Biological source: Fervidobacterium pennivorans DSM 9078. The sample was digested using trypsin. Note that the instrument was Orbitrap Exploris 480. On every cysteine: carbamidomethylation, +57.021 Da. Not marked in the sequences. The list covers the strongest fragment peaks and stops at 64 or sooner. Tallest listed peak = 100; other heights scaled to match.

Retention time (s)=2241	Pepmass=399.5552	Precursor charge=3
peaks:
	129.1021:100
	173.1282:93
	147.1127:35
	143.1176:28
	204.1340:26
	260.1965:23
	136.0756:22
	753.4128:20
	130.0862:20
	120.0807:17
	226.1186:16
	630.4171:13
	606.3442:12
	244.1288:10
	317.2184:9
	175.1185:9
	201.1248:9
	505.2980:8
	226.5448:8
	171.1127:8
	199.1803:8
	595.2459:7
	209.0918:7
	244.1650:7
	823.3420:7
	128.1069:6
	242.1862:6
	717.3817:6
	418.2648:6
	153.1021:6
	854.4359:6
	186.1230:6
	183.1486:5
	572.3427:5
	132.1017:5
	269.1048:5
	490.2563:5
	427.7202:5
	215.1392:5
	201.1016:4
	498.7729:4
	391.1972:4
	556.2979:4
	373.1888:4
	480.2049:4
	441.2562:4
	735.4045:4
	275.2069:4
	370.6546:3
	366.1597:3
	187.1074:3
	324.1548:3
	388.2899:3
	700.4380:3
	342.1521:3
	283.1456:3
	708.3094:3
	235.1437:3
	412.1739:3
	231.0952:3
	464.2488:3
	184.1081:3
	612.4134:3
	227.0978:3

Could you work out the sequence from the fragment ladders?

The precursor is at m/z 399.5552, its charge is 3+, and its neutral mass is 1195.644 Da.

The y ladder begins at 19.018 (water plus a proton) and is read from the C-terminus:
y1 147.1127: +128.0949 = K
y2 204.1340: +57.0213 = G
y3 317.2184: +113.0844 = L/I
y4 418.2648: +101.0464 = T
y5 505.2980: +87.0332 = S
y6 606.3442: +101.0462 = T
y7 753.4128: +147.0686 = F
MH+ exceeds the last y ion by 443.24, corresponding to an open gap

Sequence with mass gaps: (443.24 Da)FTSTLGK. L = Leu or Ile.

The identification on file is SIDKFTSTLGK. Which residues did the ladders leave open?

SIDK weighs 443.238, for the gap of 443.24.
Total: 1195.645 Da calculated, 1195.644 Da from the precursor.

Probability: 99%
Fragment annotation: imm. F (120.0807); y1-H2O (129.1021); y1-NH3 (130.0862); int LG-CO (143.1176); y1 (147.1127); int LG (171.1127); a2 (173.1282); y2-H2O (186.1230); y2-NH3 (187.1074); b2 (201.1248); y2 (204.1340); int TL (215.1392); int DK (244.1288); y3 (317.2184); int DKF (391.1972); y4 (418.2648); y8²⁺ (441.2562); int KFTS (464.2488); y9-NH3²⁺ (490.2563); y9²⁺ (498.7729); y5 (505.2980); y6 (606.3442); y7-H2O (735.4045); y7 (753.4128)